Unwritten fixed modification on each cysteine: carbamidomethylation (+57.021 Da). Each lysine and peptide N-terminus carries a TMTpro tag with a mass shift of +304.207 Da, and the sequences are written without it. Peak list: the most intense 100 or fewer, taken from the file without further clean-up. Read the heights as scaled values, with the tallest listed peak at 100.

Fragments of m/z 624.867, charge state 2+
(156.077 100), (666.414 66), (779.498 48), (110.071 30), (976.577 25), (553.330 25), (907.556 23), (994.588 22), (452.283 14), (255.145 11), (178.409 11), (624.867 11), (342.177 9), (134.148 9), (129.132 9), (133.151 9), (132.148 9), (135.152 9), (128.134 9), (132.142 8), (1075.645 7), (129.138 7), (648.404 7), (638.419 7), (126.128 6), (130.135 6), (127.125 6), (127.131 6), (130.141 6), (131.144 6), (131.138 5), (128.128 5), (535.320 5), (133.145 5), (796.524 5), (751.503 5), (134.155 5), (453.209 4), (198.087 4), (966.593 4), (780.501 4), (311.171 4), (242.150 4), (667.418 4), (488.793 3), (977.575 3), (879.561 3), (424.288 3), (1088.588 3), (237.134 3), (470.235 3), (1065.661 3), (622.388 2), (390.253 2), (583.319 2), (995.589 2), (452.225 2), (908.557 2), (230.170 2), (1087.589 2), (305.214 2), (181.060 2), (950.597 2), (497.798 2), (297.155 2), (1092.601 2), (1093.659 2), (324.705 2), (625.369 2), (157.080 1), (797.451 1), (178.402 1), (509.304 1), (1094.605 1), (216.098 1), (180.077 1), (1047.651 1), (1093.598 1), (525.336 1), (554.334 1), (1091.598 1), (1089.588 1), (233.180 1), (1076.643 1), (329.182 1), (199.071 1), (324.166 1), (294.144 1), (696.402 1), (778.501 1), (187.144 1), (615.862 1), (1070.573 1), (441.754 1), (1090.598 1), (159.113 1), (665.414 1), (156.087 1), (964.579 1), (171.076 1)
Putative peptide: FTLLQSVH
Confidence: confident, 99%
PTMs: only the fixed ones
Molecular formula: C52[13C]7H94N12[15N]2O15
Bond coverage: 7 of 7
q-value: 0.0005
Protein: Small ribosomal subunit protein uS10m (MRPS10, P82664)
Species: Homo sapiens
Measured neutral mass: 1247.719 Da
Fragment matches:
y(1) 156.08
b(3) 666.41
b(4) 779.50
imm H 110.07
b(6)-18 976.58
b(2) 553.33
b(5) 907.56
b(6) 994.59
b(1) 452.28
y(2) 255.15
precursor(2+) 624.87
y(3) 342.18
reporter 134.15
reporter 129.13
reporter 133.15
reporter 132.15
reporter 135.15
reporter 128.13
reporter 132.14
b(7)-18 1075.65
reporter 129.14
b(3)-18 648.40
a(3) 638.42
reporter 126.13
reporter 130.14
reporter 127.13
reporter 127.13
reporter 130.14
reporter 131.14
reporter 131.14
reporter 128.13
b(2)-18 535.32
reporter 133.15
a(4) 751.50
reporter 134.16
y(4)-17 453.21
int QS-18 198.09
a(6) 966.59
b(4) iso1 780.50
int LQS-18 311.17
int LQ 242.15
b(3) iso1 667.42
b(6)-18 iso1 977.58
a(5) 879.56
a(1) 424.29
y(2)-18 237.13
y(4) 470.24
a(7) 1065.66
y(5) 583.32
b(6) iso1 995.59
y(4)-18 452.23
b(5) iso1 908.56
intact tag 305.21
b(7) 1093.66
precursor(2+) iso1 625.37
y(1) iso1 157.08
y(7) 797.45
int QS 216.10
a(2) 525.34
b(2) iso1 554.33
b(7)-18 iso1 1076.64
int LQS 329.18
y(3)-18 324.17
y(6) 696.40
precursor-18(2+) 615.86

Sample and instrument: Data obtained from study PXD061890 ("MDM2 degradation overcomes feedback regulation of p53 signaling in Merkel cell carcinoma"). Species of origin: Homo sapiens. enzyme=trypsin. Fragmentation was carried out by HCD, with Orbitrap Fusion Lumos as the instrument.